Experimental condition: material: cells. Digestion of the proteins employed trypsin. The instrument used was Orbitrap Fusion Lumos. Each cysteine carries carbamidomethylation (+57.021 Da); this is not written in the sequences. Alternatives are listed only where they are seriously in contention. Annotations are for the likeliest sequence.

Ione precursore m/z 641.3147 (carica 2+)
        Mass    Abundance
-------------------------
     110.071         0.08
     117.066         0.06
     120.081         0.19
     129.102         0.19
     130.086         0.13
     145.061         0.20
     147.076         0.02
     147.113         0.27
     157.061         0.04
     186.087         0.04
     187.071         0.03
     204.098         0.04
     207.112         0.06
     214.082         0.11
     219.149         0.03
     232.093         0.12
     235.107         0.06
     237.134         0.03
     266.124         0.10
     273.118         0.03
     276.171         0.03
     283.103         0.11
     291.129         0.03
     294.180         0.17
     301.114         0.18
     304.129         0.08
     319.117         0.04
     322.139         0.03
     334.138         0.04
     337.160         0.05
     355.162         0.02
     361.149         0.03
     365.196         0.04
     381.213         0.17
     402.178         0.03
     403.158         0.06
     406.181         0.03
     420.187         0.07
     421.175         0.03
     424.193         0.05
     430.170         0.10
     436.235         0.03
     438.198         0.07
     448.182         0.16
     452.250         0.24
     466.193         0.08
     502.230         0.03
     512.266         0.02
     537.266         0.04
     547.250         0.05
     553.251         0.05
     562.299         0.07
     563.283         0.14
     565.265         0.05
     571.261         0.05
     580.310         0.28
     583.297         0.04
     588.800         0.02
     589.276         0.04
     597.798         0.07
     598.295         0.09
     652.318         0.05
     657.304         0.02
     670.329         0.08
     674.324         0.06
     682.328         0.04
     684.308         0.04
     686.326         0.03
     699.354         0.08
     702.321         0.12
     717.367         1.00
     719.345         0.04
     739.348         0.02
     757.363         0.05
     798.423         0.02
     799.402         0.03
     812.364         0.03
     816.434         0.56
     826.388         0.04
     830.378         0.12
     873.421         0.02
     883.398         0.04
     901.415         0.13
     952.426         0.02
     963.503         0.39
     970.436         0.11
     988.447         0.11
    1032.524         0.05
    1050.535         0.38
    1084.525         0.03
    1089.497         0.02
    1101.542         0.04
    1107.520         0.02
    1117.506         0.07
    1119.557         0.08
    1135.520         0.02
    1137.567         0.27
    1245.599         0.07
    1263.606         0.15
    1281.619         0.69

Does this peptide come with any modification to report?
No, none to report.

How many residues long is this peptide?
12 amino acid residues.

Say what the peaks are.
147.113  y1
294.180  y2
381.213  y3
452.250  y4
580.310  y5
717.367  y6
816.434  y7
963.503  y8
1050.535  y9
1137.567  y10
597.798  y11^2+
145.061  b2
232.093  b3
466.193  b5
565.265  b6
702.321  b7
830.378  b8
901.415  b9
988.447  b10
1135.520  b11
129.102  y1-H2O
130.086  y1-NH3
276.171  y2-H2O
562.299  y5-H2O
563.283  y5-NH3
699.354  y6-H2O
798.423  y7-H2O
799.402  y7-NH3
1032.524  y9-H2O
1119.557  y10-H2O
214.082  b3-H2O
301.114  b4-H2O
448.182  b5-H2O
547.250  b6-H2O
684.308  b7-H2O
812.364  b8-H2O
883.398  b9-H2O
970.436  b10-H2O
1117.506  b11-H2O
117.066  a2
204.098  a3
438.198  a5
537.266  a6
674.324  a7
873.421  a9
1107.520  a11
1281.619  prec
207.112  int SF-CO
235.107  int SF
237.134  int VH
266.124  int HQ
304.129  int SSF-H2O
322.139  int SSF
337.160  int HQA
424.193  int HQAS
110.071  imm H
120.081  imm F
598.295  y11^2+ isotope

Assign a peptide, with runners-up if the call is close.
SGSSFVHQASFK (confidence 99%)

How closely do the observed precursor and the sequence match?
Calculated m/z: 641.3148; error: -0.1 ppm.

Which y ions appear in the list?
y1, y2, y3, y4, y5, y6, y7, y8, y9, y10 and y11.

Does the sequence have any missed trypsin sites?
None.